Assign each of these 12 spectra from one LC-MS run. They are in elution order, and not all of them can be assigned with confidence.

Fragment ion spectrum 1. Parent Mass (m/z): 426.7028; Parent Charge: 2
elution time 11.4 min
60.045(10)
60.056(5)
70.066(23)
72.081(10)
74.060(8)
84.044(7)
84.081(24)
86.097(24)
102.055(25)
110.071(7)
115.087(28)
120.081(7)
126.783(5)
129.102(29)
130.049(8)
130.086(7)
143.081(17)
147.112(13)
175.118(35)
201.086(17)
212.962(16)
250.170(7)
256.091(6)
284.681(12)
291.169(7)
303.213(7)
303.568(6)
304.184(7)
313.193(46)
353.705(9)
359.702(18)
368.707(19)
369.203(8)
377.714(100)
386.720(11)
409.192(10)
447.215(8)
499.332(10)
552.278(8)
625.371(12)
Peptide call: unidentified

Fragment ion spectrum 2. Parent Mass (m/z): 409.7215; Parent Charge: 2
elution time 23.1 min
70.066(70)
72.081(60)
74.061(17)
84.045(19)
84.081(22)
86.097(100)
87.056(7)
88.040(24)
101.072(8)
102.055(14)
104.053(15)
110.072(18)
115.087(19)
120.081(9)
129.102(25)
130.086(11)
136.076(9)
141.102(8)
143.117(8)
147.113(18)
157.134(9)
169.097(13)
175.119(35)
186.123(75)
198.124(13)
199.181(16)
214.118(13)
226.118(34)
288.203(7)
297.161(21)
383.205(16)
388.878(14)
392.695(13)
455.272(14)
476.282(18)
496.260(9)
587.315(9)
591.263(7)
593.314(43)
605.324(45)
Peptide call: NVESTLR
Confidence: 65%
Other candidates: none
Annotation: [(86.097, "imm. L/I"), (186.123, "a2"), (72.081, "imm. V"), (605.324, "y5"), (175.119, "y1"), (84.045, "imm. E-H2O"), (476.282, "y4"), (74.061, "imm. T"), (102.055, "imm. E"), (214.118, "b2"), (587.315, "y5-H2O"), (87.056, "a1"), (288.203, "y2")]

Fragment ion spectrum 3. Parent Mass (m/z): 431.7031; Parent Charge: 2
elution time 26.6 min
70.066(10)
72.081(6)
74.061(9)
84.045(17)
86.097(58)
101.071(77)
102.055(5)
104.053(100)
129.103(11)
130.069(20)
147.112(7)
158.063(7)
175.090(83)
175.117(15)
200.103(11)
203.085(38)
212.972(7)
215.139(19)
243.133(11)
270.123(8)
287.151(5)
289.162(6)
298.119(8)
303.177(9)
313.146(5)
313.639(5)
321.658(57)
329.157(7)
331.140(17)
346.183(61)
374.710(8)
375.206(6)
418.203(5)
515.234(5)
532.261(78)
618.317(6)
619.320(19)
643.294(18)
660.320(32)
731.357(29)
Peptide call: MAQWGNR
Confidence: 95%
Other candidates: none
Annotation: [(104.053, "imm. M"), (175.090, "a2"), (532.261, "y4"), (101.071, "imm. Q"), (346.183, "y3"), (203.085, "b2"), (660.320, "y5"), (731.357, "y6"), (643.294, "y5-NH3"), (331.140, "b3"), (84.045, "imm. Q-NH3"), (175.117, "y1"), (200.103, "AQ internal"), (329.157, "y3-NH3"), (289.162, "y2"), (515.234, "y4-NH3")]

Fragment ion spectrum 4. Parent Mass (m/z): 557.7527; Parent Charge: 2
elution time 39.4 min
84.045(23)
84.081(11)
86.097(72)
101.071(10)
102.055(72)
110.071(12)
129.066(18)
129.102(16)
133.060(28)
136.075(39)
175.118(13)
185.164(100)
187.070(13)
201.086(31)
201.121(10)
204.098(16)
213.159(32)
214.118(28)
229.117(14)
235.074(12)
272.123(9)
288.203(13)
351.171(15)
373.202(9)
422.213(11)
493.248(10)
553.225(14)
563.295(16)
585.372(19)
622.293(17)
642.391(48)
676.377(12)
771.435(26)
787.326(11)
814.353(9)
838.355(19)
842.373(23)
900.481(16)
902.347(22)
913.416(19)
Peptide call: unknown

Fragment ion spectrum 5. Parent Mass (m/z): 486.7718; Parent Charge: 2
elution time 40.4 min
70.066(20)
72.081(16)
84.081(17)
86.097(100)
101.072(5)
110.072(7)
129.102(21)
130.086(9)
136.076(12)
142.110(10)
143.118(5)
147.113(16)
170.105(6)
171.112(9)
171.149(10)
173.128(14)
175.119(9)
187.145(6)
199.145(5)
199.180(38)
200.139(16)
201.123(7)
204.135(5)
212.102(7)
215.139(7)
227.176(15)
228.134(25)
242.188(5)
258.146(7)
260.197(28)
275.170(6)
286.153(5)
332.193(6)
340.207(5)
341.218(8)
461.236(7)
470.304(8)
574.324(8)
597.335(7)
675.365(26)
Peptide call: unknown

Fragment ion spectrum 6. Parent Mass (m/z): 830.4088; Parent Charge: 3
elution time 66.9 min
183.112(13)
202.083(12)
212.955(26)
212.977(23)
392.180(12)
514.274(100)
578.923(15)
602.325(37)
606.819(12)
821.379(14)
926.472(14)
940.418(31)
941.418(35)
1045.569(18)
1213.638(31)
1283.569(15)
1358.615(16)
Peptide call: not identified

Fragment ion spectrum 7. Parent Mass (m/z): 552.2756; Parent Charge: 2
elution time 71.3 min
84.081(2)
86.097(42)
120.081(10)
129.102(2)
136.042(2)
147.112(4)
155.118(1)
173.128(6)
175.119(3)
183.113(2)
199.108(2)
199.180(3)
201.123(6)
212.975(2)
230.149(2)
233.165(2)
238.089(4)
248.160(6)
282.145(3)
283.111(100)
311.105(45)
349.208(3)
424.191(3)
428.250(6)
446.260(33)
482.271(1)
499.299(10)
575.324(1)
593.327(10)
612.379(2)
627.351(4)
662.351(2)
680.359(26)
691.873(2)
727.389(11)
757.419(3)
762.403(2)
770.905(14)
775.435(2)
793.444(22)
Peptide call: no confident match

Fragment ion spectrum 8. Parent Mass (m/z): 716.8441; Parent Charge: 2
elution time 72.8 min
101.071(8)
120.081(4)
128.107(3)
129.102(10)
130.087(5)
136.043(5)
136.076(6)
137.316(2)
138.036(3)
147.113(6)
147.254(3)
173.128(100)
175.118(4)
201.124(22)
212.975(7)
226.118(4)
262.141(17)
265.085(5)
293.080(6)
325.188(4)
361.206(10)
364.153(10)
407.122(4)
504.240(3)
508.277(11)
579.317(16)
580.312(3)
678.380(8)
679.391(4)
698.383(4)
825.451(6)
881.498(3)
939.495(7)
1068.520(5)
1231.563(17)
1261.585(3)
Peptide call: unassigned

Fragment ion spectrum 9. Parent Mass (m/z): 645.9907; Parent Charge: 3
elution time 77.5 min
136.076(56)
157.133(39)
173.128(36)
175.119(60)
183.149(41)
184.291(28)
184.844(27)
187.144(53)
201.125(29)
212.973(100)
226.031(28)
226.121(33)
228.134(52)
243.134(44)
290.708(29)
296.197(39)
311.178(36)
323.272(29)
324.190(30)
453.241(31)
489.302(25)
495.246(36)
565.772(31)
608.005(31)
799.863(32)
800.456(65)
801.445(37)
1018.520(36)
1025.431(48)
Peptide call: no peptide assigned

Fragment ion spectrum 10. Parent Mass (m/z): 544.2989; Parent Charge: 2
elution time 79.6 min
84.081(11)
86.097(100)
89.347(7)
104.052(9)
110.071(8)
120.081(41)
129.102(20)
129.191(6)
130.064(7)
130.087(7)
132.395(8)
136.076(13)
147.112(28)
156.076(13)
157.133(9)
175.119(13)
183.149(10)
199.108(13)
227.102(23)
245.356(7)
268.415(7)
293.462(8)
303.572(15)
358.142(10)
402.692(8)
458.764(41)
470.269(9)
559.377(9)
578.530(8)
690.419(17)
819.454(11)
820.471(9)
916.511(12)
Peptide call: unidentified

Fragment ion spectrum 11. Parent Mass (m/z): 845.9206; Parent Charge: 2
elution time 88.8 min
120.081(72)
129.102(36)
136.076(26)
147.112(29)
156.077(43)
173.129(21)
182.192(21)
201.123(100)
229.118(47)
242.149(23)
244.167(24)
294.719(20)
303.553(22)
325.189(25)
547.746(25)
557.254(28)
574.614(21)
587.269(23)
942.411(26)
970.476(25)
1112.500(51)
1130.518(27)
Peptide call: no confident match

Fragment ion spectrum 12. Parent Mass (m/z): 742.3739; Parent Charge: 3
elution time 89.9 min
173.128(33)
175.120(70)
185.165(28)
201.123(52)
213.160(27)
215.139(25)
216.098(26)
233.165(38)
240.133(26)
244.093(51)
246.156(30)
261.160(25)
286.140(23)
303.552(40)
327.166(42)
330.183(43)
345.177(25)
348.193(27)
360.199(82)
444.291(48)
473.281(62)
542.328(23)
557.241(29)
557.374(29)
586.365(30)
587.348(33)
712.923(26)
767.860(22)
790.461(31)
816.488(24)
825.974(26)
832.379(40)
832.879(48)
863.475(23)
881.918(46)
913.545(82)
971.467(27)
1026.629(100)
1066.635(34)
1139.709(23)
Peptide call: not identified
Several fragments fit a peptide of similar m/z: ISGSILNELIGLVR [z=2] - y1 175.120, b2 201.123, b4 345.177, y4 444.291, y5 557.374, y8 913.545, y9 1026.629, y10 1139.709

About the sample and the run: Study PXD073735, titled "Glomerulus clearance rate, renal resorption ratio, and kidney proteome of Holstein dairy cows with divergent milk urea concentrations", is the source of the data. The origin of the sample is Bos taurus. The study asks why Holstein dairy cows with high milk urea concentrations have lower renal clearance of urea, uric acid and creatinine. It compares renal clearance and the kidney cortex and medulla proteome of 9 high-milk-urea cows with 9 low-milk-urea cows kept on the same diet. Kidney cortex and medulla powder was lysed, separated by SDS-PAGE, and each lane cut into 10 slices for in-gel trypsin digestion. Peptides were run on EASY-nLC 1200 C18 nanoLC with a Q Exactive HF Orbitrap; slice data merged per animal. Proteolysis: trypsin. Spectrometer: Q Exactive HF.